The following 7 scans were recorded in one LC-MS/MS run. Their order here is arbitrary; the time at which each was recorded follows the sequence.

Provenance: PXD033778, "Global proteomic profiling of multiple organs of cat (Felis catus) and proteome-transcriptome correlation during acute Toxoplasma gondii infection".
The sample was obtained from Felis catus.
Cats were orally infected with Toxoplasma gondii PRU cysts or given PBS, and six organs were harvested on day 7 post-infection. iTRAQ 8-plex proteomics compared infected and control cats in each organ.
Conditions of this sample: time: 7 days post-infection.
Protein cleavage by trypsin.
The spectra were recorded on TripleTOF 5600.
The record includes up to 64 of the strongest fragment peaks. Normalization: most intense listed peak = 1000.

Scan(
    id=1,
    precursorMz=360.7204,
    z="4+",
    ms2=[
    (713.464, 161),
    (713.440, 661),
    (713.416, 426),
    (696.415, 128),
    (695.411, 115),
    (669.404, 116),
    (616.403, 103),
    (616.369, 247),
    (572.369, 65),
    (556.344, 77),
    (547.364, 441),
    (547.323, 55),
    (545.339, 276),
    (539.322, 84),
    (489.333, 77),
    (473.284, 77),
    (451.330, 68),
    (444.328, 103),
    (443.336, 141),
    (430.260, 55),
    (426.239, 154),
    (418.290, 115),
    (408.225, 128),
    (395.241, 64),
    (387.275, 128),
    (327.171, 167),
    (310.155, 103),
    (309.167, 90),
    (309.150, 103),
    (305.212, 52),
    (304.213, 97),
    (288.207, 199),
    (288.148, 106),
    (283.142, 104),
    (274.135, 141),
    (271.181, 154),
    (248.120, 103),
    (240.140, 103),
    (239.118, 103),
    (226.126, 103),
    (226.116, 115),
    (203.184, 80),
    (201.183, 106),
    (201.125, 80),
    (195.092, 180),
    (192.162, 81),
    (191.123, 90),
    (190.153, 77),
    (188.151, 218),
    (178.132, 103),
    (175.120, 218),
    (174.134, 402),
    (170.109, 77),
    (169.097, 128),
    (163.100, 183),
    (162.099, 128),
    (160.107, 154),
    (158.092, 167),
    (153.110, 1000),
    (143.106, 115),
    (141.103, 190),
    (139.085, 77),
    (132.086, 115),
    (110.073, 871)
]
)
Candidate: (itraq8)-LATHPAGTVLR (99%)
Fragment ions:
| m/z | ion |
|---|---|
| 175.120 | y1 |
| 288.207 | y2 |
| 387.275 | y3 |
| 545.339 | y5 |
| 616.369 | y6 |
| 713.440 | y7 |
| 418.290 | b1 |
| 489.333 | b2 |
| 158.092 | y1-NH3 |
| 271.181 | y2-NH3 |
| 695.411 | y7-H2O |
| 696.415 | y7-NH3 |
| 572.369 | b3-H2O |
| 539.322 | int PAGTVL |
| 110.073 | H immonium |
| 305.212 | cleaved tag |
Recorded at 22.0 min

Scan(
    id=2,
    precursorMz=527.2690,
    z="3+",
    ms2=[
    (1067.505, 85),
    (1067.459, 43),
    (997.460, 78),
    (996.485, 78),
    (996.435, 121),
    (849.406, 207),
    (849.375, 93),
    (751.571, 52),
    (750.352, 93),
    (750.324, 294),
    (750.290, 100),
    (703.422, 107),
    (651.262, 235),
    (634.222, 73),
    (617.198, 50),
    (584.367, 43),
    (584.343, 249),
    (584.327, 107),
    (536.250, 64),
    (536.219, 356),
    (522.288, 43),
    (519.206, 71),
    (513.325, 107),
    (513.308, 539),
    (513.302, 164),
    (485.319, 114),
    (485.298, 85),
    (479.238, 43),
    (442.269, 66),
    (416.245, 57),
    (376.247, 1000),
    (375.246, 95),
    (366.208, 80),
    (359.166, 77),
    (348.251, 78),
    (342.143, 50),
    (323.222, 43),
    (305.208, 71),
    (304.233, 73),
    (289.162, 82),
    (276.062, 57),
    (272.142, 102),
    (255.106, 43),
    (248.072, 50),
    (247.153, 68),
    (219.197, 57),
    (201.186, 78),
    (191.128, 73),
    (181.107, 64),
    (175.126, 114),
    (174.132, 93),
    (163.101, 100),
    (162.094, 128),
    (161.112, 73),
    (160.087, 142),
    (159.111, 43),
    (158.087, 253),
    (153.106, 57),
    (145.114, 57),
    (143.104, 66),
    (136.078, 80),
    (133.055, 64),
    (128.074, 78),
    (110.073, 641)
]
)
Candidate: (itraq8)-AHAFVVDC(cam)SNR (99%)
Fragment ions:
| m/z | ion |
|---|---|
| 289.162 | y2 |
| 536.219 | y4 |
| 651.262 | y5 |
| 750.324 | y6 |
| 849.375 | y7 |
| 1067.505 | y9 |
| 376.247 | b1 |
| 513.308 | b2 |
| 584.343 | b3 |
| 366.208 | b4 2+ |
| 359.166 | y3-NH3 |
| 519.206 | y4-NH3 |
| 634.222 | y5-NH3 |
| 348.251 | a1 |
| 485.319 | a2 |
| 248.072 | int C(cam)S |
| 276.062 | int DC(cam) |
| 110.073 | H immonium |
Recorded at 20.8 min

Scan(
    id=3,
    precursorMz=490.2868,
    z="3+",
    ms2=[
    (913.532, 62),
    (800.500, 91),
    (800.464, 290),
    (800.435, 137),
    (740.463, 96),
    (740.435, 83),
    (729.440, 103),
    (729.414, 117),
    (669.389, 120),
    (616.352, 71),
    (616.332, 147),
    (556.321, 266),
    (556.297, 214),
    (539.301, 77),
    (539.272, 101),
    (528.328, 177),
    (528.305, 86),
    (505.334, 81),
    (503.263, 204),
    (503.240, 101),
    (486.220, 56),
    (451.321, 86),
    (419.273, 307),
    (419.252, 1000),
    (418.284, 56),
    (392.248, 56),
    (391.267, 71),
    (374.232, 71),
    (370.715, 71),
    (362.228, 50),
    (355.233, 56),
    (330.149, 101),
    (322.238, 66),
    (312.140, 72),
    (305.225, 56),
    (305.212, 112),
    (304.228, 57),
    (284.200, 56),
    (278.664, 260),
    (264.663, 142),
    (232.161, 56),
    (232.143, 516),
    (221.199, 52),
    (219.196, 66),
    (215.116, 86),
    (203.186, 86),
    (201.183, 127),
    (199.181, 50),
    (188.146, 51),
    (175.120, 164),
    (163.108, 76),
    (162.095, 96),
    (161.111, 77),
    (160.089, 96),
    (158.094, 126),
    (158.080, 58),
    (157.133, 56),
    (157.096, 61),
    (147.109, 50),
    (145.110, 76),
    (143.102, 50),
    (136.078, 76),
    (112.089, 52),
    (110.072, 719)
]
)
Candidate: (itraq8)-NHLALIGVDGR (99%)
Fragment ions:
| m/z | ion |
|---|---|
| 175.120 | y1 |
| 232.143 | y2 |
| 503.263 | y5 |
| 616.332 | y6 |
| 729.414 | y7 |
| 800.464 | y8 |
| 913.532 | y9 |
| 419.252 | b1 |
| 556.321 | b2 |
| 278.664 | b2 2+ |
| 669.389 | b3 |
| 740.435 | b4 |
| 370.715 | b4 2+ |
| 158.094 | y1-NH3 |
| 215.116 | y2-NH3 |
| 391.267 | a1 |
| 528.328 | a2 |
| 157.096 | int GV |
| 355.233 | int ALIG |
| 110.072 | H immonium |
| 305.212 | cleaved tag |
Recorded at 27.4 min

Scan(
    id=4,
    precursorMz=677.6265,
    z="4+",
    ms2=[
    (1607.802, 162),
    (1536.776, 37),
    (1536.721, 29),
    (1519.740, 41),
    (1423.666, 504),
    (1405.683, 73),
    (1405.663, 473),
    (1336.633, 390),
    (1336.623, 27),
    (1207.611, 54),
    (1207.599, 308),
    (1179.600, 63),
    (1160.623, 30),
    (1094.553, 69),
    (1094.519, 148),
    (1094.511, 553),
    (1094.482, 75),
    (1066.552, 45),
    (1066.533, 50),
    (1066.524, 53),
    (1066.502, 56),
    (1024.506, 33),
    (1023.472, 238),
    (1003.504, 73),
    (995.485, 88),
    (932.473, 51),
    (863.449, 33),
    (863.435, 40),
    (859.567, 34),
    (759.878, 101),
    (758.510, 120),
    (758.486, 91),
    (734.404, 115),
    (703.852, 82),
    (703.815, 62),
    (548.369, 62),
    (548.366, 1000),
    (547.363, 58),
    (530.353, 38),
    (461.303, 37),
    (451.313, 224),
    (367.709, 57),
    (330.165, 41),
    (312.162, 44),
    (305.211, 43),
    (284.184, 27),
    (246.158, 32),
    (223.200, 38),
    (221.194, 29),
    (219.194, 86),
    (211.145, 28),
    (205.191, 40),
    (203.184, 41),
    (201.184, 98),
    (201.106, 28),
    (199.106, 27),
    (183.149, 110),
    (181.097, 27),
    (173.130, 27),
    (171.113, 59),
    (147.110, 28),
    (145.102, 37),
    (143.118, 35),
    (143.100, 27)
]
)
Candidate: (itraq8)-RGTDEC(cam)AIESIAVAATPIPK(itraq8) (99%)
Fragment ions:
| m/z | ion |
|---|---|
| 451.313 | y1 |
| 548.369 | y2 |
| 758.510 | y4 |
| 859.567 | y5 |
| 734.404 | b4 |
| 367.709 | b4 2+ |
| 863.449 | b5 |
| 1023.472 | b6 |
| 1094.519 | b7 |
| 1207.599 | b8 |
| 1336.633 | b9 |
| 1423.666 | b10 |
| 1536.776 | b11 |
| 1607.802 | b12 |
| 1405.663 | b10-H2O |
| 1519.740 | b11-NH3 |
| 759.878 | b11-H2O 2+ |
| 995.485 | a6 |
| 1066.524 | a7 |
| 1179.600 | a8 |
| 143.118 | int AV-CO |
| 171.113 | int AV |
| 181.097 | int TP-H2O |
| 183.149 | int PI-CO |
| 199.106 | int TP |
| 211.145 | int PI |
| 330.165 | int IES |
| 305.211 | cleaved tag |
Recorded at 37.3 min

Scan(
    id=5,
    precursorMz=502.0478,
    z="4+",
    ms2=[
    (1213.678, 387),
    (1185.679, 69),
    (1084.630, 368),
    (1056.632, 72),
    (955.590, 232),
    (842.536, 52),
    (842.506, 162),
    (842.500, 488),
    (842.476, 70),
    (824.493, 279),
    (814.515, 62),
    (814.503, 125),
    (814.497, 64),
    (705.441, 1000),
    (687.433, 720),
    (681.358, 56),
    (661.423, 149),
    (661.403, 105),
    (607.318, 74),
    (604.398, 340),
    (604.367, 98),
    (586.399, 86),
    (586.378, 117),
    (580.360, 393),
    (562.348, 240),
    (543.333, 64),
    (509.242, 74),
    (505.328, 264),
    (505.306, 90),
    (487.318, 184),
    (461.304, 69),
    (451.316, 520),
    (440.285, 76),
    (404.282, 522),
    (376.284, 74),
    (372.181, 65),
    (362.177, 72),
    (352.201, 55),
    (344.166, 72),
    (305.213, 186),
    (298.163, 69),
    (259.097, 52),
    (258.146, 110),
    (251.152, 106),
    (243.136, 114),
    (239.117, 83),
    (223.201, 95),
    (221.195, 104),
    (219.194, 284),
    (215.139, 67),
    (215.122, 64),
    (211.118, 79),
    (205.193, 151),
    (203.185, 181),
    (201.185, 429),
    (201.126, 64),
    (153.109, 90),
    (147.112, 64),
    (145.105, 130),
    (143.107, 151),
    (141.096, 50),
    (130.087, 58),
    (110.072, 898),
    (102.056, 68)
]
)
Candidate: (itraq8)-VTVTHLEEIVEK(itraq8) (99%)
Fragment ions:
| m/z | ion |
|---|---|
| 451.316 | y1 |
| 580.360 | y2 |
| 404.282 | b1 |
| 505.328 | b2 |
| 604.398 | b3 |
| 705.441 | b4 |
| 842.506 | b5 |
| 955.590 | b6 |
| 1084.630 | b7 |
| 1213.678 | b8 |
| 562.348 | y2-H2O |
| 661.423 | y3-H2O |
| 487.318 | b2-H2O |
| 586.378 | b3-H2O |
| 687.433 | b4-H2O |
| 824.493 | b5-H2O |
| 376.284 | a1 |
| 1056.632 | a7 |
| 1185.679 | a8 |
| 215.139 | int LE-CO |
| 243.136 | int LE |
| 251.152 | int HL |
| 352.201 | int THL |
| 102.056 | E immonium |
| 110.072 | H immonium |
| 305.213 | cleaved tag |
Recorded at 37.1 min

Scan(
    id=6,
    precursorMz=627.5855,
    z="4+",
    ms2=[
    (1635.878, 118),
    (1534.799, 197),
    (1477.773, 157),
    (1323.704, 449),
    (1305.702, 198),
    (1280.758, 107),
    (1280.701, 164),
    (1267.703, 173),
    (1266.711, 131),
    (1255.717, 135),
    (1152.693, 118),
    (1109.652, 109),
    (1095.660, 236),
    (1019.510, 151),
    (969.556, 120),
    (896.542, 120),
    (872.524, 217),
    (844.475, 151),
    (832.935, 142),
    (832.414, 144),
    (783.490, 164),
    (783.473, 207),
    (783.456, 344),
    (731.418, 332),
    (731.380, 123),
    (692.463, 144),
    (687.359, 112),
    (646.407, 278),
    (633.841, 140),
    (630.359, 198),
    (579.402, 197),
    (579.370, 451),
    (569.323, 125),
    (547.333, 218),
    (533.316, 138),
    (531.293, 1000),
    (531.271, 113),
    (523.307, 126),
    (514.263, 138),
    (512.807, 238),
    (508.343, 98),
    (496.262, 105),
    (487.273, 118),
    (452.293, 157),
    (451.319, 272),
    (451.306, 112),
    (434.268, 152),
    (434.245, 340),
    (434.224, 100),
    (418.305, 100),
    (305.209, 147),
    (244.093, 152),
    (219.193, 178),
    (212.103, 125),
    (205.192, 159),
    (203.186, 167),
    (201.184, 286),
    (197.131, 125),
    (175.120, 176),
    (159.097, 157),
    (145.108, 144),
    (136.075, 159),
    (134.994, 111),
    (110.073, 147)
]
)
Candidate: (itraq8)-WRPQPPAEGPGGELTVPGTTR (99%)
Fragment ions:
| m/z | ion |
|---|---|
| 175.120 | y1 |
| 531.293 | y5 |
| 630.359 | y6 |
| 731.418 | y7 |
| 844.475 | y8 |
| 487.273 | y9 2+ |
| 969.556 | b5 |
| 569.323 | b7 2+ |
| 1266.711 | b8 |
| 633.841 | b8 2+ |
| 1323.704 | b9 |
| 1477.773 | b11 |
| 1534.799 | b12 |
| 832.414 | b13 2+ |
| 514.263 | y5-NH3 |
| 1305.702 | b9-H2O |
| 212.103 | int GPG |
| 244.093 | int GGE |
| 305.209 | cleaved tag |
Recorded at 32.6 min

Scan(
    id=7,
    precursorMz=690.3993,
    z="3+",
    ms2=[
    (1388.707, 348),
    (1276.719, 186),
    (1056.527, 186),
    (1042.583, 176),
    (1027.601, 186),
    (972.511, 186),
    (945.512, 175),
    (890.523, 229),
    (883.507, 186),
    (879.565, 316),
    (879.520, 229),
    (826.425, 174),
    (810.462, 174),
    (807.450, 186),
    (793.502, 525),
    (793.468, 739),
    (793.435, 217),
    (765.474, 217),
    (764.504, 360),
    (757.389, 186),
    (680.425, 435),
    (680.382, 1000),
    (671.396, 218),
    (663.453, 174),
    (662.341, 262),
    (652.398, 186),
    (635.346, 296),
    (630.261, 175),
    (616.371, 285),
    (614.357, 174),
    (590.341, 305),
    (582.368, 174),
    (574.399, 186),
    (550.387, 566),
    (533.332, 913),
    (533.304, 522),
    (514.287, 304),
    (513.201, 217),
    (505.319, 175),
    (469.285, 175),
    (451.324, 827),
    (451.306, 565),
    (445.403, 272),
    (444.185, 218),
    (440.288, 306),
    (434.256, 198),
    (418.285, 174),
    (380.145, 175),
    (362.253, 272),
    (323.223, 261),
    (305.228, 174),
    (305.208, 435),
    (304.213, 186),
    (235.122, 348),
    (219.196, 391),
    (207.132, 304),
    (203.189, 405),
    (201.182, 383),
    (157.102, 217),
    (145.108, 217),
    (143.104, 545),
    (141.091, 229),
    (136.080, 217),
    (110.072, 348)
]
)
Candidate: (itraq8)-IDFLPHYDTLVK(itraq8) (99%)
Fragment ions:
| m/z | ion |
|---|---|
| 451.324 | y1 |
| 550.387 | y2 |
| 764.504 | y4 |
| 590.341 | y7 2+ |
| 1276.719 | y8 |
| 533.332 | b2 |
| 680.382 | b3 |
| 793.468 | b4 |
| 890.523 | b5 |
| 1027.601 | b6 |
| 1388.707 | b9-H2O |
| 505.319 | a2 |
| 652.398 | a3 |
| 380.145 | int YDT |
| 110.072 | H immonium |
Recorded at 42.1 min